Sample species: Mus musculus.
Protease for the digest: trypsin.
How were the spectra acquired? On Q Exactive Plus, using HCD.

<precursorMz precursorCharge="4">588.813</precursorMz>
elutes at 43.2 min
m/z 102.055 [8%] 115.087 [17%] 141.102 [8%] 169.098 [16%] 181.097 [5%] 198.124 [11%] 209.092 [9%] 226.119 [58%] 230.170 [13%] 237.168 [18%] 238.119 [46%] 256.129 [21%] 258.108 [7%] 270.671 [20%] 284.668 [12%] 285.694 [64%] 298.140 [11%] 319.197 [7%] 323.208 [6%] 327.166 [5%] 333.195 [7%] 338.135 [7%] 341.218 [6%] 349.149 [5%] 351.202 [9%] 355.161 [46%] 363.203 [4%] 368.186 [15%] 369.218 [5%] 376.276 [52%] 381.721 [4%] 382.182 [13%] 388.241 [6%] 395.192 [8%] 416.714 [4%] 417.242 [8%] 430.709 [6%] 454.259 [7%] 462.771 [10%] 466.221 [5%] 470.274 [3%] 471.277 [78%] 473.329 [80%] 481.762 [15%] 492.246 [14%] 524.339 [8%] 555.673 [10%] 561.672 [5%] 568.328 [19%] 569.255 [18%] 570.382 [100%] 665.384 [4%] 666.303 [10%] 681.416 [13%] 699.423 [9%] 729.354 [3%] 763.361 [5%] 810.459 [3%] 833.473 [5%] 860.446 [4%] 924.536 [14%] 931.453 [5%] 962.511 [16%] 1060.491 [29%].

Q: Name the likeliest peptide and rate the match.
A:
1. (+229.16)-SAT(+79.97)PPPAEPASLPQEPPK(+229.16) (95%)

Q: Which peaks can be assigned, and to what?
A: 102.06: imm(E), 141.10: internal-PA-CO, 169.10: internal-PA, 198.12: internal-PQ-CO, 226.12: internal-PQ, 230.17: intact tag, 237.17: y2++, 238.12: internal-PAS-H2O, 256.13: internal-PAS, 258.11: internal-QE, 285.69: y3++, 298.14: internal-PAE, 355.16: internal-PQE, 363.20: internal-PPPA, 376.28: y1+, 388.24: b2+, 395.19: internal-PPAE, 454.26: y6-NH3++, 462.77: y6++, 471.28: b3-H3PO4+, 473.33: y2+, 492.25: internal-PPPAE, 568.33: b4-H3PO4+, 569.26: b3+, 570.38: y3+, 665.38: b5-H3PO4+, 666.30: b4+, 681.42: y4-H2O+, 699.42: y4+, 763.36: b5+, 810.46: y5-NH3+, 833.47: b7-H3PO4+, 924.54: y6+, 931.45: b7+, 962.51: b8-H3PO4+, 1060.49: b8+

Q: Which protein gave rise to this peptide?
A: Ras GTPase-activating protein-binding protein 2 (G3bp2, P97379), residues 225 to 242.

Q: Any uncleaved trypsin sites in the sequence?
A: No missed sites.